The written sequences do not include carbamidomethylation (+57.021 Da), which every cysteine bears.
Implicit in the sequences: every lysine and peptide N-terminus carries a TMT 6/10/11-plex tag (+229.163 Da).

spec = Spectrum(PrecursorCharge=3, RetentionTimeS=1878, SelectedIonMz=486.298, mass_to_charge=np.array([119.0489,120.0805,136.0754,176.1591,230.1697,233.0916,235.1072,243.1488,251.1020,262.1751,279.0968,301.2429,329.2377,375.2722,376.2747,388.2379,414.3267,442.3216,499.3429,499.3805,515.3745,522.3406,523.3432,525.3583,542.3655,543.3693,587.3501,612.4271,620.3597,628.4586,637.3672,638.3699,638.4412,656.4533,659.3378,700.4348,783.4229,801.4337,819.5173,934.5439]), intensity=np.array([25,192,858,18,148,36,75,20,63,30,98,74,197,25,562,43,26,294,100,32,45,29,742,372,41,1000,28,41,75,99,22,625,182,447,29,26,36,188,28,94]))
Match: VITIYDFK
Certainty: firm, 99%
Mods: only the fixed ones
Formula: C65[13C]8H115N11[15N]2O17
Monoisotopic mass: 1455.8743 Da
Organism: Chaetomium thermophilum
Order not fixed by the main ion series: none
Ions assigned: 120.08 Imm-F, 136.08 Imm-Y, 230.17 intact tag, 251.10 int. YD-CO, 262.18 y2++, 279.10 int. YD, 301.24 a1, 329.24 b1, 376.27 y1, 414.33 a2, 442.32 b2, 515.37 a3, 523.34 y2, 525.36 b3-H2O, 543.37 b3, 620.36 y3-H2O, 628.46 a4, 638.37 y3, 638.44 b4-H2O, 656.45 b4, 783.42 y4-H2O, 801.43 y4, 819.52 b5, 934.54 b6

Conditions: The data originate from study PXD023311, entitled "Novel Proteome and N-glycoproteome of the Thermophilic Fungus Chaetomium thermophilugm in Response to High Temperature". The sample originates from Thermochaetoides thermophila. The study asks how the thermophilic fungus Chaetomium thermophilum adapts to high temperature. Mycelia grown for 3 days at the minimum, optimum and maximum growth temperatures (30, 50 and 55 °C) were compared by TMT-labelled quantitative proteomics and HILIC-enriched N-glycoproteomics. Conditions of this sample: strain: CGMCC 3.17990; material: mycelium; medium: CCM medium; time: 3 days growth; temperature: 30, 50 and 55 °C mixed in one TMT set; fraction: 1. Proteolytic enzyme: trypsin. Setup: Q Exactive Plus, HCD.